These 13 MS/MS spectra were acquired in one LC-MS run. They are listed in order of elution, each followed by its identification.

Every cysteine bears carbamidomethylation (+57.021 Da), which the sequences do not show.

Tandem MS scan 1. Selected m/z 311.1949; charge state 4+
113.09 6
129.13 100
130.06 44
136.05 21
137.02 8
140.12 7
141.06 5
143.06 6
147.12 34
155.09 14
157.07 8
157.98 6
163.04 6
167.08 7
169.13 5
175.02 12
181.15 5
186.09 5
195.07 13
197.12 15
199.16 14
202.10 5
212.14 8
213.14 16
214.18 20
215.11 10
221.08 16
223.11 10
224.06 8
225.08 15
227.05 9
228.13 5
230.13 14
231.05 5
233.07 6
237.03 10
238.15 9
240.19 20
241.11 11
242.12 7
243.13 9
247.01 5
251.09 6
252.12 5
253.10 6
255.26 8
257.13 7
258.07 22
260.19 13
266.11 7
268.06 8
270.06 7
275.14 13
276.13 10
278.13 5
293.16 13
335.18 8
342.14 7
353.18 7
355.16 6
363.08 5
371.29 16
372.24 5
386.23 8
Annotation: [(147.12, "y1 +K"), (260.19, "y2 +L"), (258.07, "b2 +RT"), (386.23, "b3 +K"), (230.13, "a2"), (129.13, "a1 or y1-H2O")]
Leading candidate: RTKPEKLELK
How sure: 99%
Formula: C55H100N16O16
Calculated monoisotopic mass: 1240.7503 Da
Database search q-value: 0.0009
Protein's organism: Escherichia coli
Neutral mass: 1240.750 Da

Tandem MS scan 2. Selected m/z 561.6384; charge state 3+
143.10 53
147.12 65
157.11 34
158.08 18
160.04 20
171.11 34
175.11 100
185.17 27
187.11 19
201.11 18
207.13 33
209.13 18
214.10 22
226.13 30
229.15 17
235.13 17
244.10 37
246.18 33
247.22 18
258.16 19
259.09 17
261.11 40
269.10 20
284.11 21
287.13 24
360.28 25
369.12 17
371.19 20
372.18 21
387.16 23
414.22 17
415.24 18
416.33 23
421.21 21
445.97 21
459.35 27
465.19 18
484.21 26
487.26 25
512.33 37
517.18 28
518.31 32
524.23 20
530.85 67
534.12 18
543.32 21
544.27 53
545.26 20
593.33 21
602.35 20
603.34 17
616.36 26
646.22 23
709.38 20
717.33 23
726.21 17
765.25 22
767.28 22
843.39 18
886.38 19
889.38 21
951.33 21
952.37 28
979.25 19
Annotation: [(175.11, "y1 +R"), (416.33, "y3 +IK"), (487.26, "y4 +A"), (244.10, "y4++"), (616.36, "y5 +E"), (843.39, "y7 +QV"), (543.32, "y9++ +KL"), (726.21, "y12++ +HDN"), (518.31, "y13+++ +T"), (157.11, "y1-H2O"), (709.38, "b6-H2O")]
Leading candidate: MTHDNKLQVEAIKR
How sure: 95%
Formula: C71H123N23O22S
Calculated monoisotopic mass: 1681.8934 Da
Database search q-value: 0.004
Protein's organism: Escherichia coli
Neutral mass: 1681.893 Da

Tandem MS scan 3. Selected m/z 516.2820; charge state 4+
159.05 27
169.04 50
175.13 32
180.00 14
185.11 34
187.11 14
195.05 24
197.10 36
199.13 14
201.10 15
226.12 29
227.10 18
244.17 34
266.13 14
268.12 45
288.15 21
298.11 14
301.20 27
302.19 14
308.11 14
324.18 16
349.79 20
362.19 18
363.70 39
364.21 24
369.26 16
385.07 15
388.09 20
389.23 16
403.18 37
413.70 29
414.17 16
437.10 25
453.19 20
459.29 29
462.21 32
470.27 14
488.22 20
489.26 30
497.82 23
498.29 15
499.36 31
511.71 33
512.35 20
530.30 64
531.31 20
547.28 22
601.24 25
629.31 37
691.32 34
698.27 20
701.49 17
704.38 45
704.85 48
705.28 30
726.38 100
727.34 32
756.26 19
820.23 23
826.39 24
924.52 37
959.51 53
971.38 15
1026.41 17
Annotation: [(244.17, "y2 +PK"), (301.20, "y3 +G"), (388.09, "y4 +S"), (459.29, "y5 +A"), (530.30, "y6 +A"), (629.31, "y7 +V"), (726.38, "y8 +P"), (363.70, "y8++"), (704.85, "y16++"), (195.05, "b2 +GH"), (266.13, "b3 +A"), (826.39, "b8"), (413.70, "b8++"), (462.21, "b9++ +P"), (547.28, "b11++ +VA"), (226.12, "y2-H2O"), (531.31, "y6 isotope"), (727.34, "y8 isotope")]
Leading candidate: GHAKPYTAPVAATAPVAASGPK
How sure: 99%
Formula: C93H148N26O27
Calculated monoisotopic mass: 2061.1007 Da
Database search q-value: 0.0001
Protein's organism: Escherichia coli
Neutral mass: 2061.099 Da

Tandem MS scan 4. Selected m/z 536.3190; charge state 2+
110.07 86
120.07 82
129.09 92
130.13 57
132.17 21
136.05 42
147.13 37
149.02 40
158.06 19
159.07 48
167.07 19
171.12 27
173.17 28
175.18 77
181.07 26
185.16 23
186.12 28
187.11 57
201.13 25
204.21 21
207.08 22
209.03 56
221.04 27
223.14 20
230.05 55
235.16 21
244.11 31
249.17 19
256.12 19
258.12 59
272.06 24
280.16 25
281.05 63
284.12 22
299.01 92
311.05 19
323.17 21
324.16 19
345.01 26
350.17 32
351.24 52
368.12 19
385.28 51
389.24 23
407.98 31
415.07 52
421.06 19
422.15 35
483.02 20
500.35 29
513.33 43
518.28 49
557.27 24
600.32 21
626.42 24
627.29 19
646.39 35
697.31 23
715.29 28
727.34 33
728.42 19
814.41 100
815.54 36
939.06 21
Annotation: [(175.18, "y1 +R"), (385.28, "y3 +PI"), (513.33, "y4 +K"), (626.42, "y5 +I"), (727.34, "y6 +T"), (814.41, "y7 +S"), (407.98, "y7++"), (258.12, "b2 +AW"), (345.01, "b3 +S"), (158.06, "y1-NH3"), (230.05, "a2"), (159.07, "W immonium"), (728.42, "y6 isotope"), (815.54, "y7 isotope")]
Leading candidate: AWSTIKPIR
How sure: 99%
Formula: C50H82N14O12
Calculated monoisotopic mass: 1070.6237 Da
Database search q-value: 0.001
Protein's organism: Escherichia coli
Neutral mass: 1070.623 Da

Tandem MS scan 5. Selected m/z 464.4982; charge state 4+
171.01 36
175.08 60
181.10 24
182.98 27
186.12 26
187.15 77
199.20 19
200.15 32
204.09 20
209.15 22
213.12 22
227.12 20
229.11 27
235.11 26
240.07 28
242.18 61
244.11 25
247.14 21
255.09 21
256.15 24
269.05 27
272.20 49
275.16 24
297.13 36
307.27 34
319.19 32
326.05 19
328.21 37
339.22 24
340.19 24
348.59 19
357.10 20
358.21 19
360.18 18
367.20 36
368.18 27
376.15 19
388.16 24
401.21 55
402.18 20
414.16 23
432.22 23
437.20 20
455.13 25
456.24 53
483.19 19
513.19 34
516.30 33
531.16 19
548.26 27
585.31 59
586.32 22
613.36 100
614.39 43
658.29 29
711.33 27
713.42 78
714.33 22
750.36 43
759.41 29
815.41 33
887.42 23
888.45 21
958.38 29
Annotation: [(175.08, "y1 +R"), (401.21, "y3 +IL"), (516.30, "y4 +D"), (613.36, "y5 +P"), (307.27, "y5++"), (750.36, "y6 +H"), (887.42, "y7 +H"), (958.38, "y8 +A"), (548.26, "y9++ +H"), (186.12, "b2 +QG"), (240.07, "b3-NH3"), (229.11, "a3"), (357.10, "a5"), (402.18, "y3 isotope"), (614.39, "y5 isotope")]
Leading candidate: QGAGAVYLHAHHPDILR
How sure: 99%
Formula: C83H127N27O22
Calculated monoisotopic mass: 1853.9649 Da
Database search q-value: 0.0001
Protein's organism: Escherichia coli
Neutral mass: 1853.964 Da

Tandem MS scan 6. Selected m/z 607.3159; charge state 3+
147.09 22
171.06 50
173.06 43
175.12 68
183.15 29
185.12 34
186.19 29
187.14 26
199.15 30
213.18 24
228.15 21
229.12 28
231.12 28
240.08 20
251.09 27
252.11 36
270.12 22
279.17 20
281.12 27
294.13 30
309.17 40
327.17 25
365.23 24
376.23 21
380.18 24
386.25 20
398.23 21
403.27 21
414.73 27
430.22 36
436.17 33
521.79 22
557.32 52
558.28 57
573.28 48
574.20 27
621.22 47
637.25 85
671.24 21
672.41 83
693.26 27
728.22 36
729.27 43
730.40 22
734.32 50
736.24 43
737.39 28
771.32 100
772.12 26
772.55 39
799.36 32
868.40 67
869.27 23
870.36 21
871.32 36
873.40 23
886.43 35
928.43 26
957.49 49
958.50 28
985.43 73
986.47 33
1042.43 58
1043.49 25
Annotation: [(175.12, "y1 +R"), (403.27, "y3 +VE"), (637.25, "y5 +SM(ox)"), (736.24, "y6 +V"), (430.22, "b4"), (558.28, "b5 +Q"), (671.24, "b6 +L"), (728.22, "b7 +G"), (799.36, "b8 +A"), (886.43, "b9 +S"), (985.43, "b10 +V"), (386.25, "y3-NH3"), (986.47, "b10 isotope")]
Leading candidate: SRADQLGASVVVSM(ox)VER
How sure: 99%
Formula: C74H130N24O27S
Calculated monoisotopic mass: 1818.9258 Da
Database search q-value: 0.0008
Neutral mass: 1818.926 Da

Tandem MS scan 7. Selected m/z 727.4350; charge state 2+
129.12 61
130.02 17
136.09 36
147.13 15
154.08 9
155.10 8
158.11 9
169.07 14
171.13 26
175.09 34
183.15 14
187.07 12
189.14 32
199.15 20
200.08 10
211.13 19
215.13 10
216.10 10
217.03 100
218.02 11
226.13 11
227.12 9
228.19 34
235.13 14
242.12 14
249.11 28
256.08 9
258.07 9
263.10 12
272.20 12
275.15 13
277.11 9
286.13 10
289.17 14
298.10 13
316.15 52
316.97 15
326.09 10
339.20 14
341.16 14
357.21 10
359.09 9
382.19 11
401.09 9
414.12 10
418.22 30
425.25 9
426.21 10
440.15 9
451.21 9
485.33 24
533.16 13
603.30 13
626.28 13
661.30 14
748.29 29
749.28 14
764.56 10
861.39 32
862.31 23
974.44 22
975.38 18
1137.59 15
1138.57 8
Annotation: [(147.13, "y1 +K"), (275.15, "y2 +K"), (485.33, "y4 +PL"), (228.19, "b2 +VQ"), (341.16, "b3 +L"), (129.12, "y1-H2O"), (211.13, "b2-NH3")]
Leading candidate: VQLLEGEVTPLKK
How sure: 90%
Formula: C66H116N16O20
Calculated monoisotopic mass: 1452.8552 Da
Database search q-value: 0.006
Protein's organism: Escherichia coli
Neutral mass: 1452.855 Da

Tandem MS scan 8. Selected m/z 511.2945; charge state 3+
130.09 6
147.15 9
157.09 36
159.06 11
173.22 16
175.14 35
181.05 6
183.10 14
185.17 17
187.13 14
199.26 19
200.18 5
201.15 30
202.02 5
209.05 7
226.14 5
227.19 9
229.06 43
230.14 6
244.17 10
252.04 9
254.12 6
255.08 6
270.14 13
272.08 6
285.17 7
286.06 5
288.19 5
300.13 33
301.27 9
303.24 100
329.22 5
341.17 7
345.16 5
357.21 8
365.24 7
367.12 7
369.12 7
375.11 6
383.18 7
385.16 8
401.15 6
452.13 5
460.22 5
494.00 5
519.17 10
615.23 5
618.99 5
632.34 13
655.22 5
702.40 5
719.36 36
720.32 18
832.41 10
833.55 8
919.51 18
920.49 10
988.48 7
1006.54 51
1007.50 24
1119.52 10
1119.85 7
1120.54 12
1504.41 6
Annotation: [(175.14, "y1 +R"), (303.24, "y2 +K"), (519.17, "y4 +TD"), (632.34, "y5 +I"), (719.36, "y6 +S"), (832.41, "y7 +L"), (919.51, "y8 +S"), (460.22, "y8++"), (1006.54, "y9 +S"), (1119.52, "y10 +I"), (229.06, "b2 +ID"), (300.13, "b3 +A"), (157.09, "y1-H2O"), (285.17, "y2-H2O"), (401.15, "y3-NH3"), (702.40, "y6-NH3"), (988.48, "y9-H2O"), (201.15, "a2"), (272.08, "a3"), (720.32, "y6 isotope"), (920.49, "y8 isotope"), (1007.50, "y9 isotope")]
Leading candidate: IDAIISSLSITDKR
How sure: 99%
Formula: C66H118N18O23
Calculated monoisotopic mass: 1530.8617 Da
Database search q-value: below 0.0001
Protein's organism: Escherichia coli
Neutral mass: 1530.862 Da

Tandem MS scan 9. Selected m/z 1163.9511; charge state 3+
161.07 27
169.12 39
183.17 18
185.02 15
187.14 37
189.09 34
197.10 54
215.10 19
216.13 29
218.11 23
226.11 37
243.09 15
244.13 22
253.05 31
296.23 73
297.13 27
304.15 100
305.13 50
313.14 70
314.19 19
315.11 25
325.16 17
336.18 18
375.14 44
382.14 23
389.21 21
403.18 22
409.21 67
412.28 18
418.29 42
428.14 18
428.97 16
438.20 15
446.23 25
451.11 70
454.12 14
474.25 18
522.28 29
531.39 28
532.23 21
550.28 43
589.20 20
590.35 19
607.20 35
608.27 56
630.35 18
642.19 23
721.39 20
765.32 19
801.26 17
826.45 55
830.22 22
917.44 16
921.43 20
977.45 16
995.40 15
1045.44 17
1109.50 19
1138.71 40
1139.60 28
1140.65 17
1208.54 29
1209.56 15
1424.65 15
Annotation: [(218.11, "y2 +AK"), (418.29, "y4 +LS"), (531.39, "y5 +I"), (630.35, "y6 +V"), (826.45, "y8 +PV"), (1138.71, "y11 +PSK"), (189.09, "b2 +GM"), (304.15, "b3 +D"), (403.18, "b4 +V"), (474.25, "b5 +A"), (589.20, "b6 +D"), (917.44, "b9 +KIS"), (1045.44, "b10 +Q"), (921.43, "b26+++"), (161.07, "a2"), (446.23, "a5"), (1139.60, "y11 isotope")]
Leading candidate: GMDVADKISQVPTHDVGPYQNVPSKPVVILSAK
How sure: 90%
Formula: C155H253N41O48S
Calculated monoisotopic mass: 3488.8337 Da
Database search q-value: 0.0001
Protein's organism: Escherichia coli
Neutral mass: 3488.831 Da

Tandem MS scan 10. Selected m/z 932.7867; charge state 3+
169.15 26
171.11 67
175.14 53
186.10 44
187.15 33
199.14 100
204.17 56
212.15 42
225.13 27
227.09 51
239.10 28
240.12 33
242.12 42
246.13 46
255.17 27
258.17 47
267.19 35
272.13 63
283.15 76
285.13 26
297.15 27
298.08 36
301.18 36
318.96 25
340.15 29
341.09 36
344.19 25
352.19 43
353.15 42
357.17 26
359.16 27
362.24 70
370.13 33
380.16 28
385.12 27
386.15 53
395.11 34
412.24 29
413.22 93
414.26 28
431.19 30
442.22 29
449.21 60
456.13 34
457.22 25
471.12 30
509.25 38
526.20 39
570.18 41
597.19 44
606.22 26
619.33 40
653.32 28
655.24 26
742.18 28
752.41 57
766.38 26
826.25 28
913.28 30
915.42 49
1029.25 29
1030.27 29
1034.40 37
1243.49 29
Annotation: [(204.17, "y2 +GK"), (362.24, "y4 +GT"), (449.21, "y5 +S"), (619.33, "y7 +GL"), (766.38, "y8 +F"), (742.18, "y15++"), (171.11, "b2 +GI"), (242.12, "b3 +A"), (597.19, "b6 +SMH"), (915.42, "b9 +CSA"), (186.10, "y2-H2O"), (344.19, "y4-H2O"), (442.22, "b5-H2O"), (225.13, "y5++ or b3-NH3")]
Leading candidate: GIASMHCSANVGEKGDVAVFFGLSGTGK
How sure: 90%
Formula: C120H190N34O39S2
Calculated monoisotopic mass: 2795.3371 Da
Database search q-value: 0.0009
Protein's organism: Escherichia coli
Neutral mass: 2795.338 Da

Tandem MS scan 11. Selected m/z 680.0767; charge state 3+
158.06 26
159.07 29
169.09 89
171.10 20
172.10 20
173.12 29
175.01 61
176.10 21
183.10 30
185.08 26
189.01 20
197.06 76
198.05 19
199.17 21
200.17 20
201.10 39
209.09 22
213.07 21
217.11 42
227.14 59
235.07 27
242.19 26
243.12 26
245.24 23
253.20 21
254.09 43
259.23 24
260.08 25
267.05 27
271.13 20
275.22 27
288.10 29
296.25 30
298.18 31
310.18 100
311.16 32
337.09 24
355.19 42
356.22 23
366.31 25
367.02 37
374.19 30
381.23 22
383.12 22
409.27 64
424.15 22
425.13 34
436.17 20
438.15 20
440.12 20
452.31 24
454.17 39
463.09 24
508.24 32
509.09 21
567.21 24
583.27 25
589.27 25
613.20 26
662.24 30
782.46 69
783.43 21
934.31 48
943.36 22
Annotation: [(275.22, "y2 +KK"), (374.19, "y3 +V"), (782.46, "y7"), (189.01, "b2 +TS"), (260.08, "b3 +A"), (589.27, "b6 +ESI"), (171.10, "b2-H2O"), (242.19, "b3-H2O")]
Leading candidate: TSAESILTTGPVVPVIVVKK
How sure: 90%
Formula: C93H164N22O28
Calculated monoisotopic mass: 2037.2085 Da
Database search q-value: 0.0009
Protein's organism: Escherichia coli
Neutral mass: 2037.208 Da

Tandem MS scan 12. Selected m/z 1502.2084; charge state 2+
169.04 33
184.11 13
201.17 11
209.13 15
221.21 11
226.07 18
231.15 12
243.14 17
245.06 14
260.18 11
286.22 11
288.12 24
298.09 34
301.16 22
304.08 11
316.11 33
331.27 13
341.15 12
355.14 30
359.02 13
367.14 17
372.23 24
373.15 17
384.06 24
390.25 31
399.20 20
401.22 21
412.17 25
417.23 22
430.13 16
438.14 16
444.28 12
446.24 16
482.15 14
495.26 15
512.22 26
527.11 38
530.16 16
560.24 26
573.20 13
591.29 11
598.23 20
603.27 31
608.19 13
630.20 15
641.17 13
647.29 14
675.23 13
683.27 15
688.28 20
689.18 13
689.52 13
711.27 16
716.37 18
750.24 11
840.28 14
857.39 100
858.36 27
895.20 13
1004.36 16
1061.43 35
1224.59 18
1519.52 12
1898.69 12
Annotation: [(260.18, "y2 +LK"), (331.27, "y3 +A"), (446.24, "y4 +D"), (560.24, "y5 +N"), (857.39, "y8 +PAE"), (1004.36, "y9 +F"), (1061.43, "y10 +G"), (1224.59, "y11 +Y"), (1898.69, "y17"), (243.14, "b2 +NK"), (390.25, "b3 +F"), (840.28, "y8-NH3"), (226.07, "b2-NH3"), (372.23, "b3-H2O"), (688.28, "b6-NH3"), (858.36, "y8 isotope")]
Leading candidate: NKFPAFTGELPNGDQYYGFPAENDALK
How sure: 90%
Formula: C138H195N33O43
Calculated monoisotopic mass: 3002.4087 Da
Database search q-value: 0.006
Protein's organism: Escherichia coli
Neutral mass: 3002.402 Da

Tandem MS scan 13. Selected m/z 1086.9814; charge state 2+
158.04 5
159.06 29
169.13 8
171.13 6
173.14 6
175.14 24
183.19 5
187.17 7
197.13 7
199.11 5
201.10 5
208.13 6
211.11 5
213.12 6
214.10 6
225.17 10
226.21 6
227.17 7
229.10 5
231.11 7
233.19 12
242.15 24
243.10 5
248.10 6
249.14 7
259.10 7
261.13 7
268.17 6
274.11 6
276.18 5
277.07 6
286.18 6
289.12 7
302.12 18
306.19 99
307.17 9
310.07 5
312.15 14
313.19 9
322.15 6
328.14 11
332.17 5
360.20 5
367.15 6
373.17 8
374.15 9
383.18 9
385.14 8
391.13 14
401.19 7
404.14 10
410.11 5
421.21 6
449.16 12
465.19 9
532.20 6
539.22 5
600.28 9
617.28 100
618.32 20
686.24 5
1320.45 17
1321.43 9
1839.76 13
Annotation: [(175.14, "y1 +R"), (306.19, "y2 +M"), (421.21, "y3 +D"), (617.28, "y5 +PV"), (1320.45, "y12"), (242.15, "b2 +IQ"), (158.04, "y1-NH3"), (289.12, "y2-NH3"), (404.14, "y3-NH3"), (600.28, "y5-NH3"), (225.17, "b2-NH3"), (214.10, "a2"), (1839.76, "a16"), (159.06, "W immonium"), (618.32, "y5 isotope"), (1321.43, "y12 isotope")]
Leading candidate: IQFDWYPTSDSTDPVDMR
How sure: 90%
Formula: C96H137N23O33S
Calculated monoisotopic mass: 2171.9470 Da
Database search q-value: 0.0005
Protein's organism: Escherichia coli
Neutral mass: 2171.948 Da

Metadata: Organism: Escherichia coli. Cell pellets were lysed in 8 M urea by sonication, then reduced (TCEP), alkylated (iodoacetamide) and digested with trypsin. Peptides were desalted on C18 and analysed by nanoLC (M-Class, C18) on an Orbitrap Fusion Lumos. The sample: material: cells. The digestion used trypsin. Instrument of acquisition: Orbitrap Fusion Lumos. The fragment scans are low resolution (about ±0.5 m/z).